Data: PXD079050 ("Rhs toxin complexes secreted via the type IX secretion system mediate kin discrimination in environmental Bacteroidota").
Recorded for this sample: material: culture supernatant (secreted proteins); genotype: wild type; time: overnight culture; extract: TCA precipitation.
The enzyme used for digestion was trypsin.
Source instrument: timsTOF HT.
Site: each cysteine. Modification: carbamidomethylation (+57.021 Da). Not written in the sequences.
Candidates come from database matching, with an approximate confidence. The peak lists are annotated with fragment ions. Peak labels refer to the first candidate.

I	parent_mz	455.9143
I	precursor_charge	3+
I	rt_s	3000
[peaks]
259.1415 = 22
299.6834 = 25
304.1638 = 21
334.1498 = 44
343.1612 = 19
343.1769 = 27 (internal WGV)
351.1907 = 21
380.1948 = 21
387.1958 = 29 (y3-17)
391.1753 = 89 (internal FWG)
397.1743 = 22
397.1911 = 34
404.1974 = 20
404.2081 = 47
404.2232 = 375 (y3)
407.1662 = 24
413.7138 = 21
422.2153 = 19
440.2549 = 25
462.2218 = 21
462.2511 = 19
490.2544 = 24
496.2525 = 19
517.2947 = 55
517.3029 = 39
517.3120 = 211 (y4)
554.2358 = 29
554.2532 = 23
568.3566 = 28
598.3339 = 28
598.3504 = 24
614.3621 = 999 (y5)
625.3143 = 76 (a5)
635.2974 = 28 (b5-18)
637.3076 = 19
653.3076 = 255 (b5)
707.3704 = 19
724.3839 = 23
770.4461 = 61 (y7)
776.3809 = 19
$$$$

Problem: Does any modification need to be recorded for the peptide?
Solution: No modifications to list.

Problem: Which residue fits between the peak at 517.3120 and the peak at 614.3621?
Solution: The spacing comes out at 97.0501. That corresponds to proline (P), residue mass 97.0528.

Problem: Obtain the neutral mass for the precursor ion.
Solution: 1364.721 Da, where the mass equals 3 times (m/z − 1.00728).

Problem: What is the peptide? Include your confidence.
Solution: YVFWGVPITQR (prob. 0.99)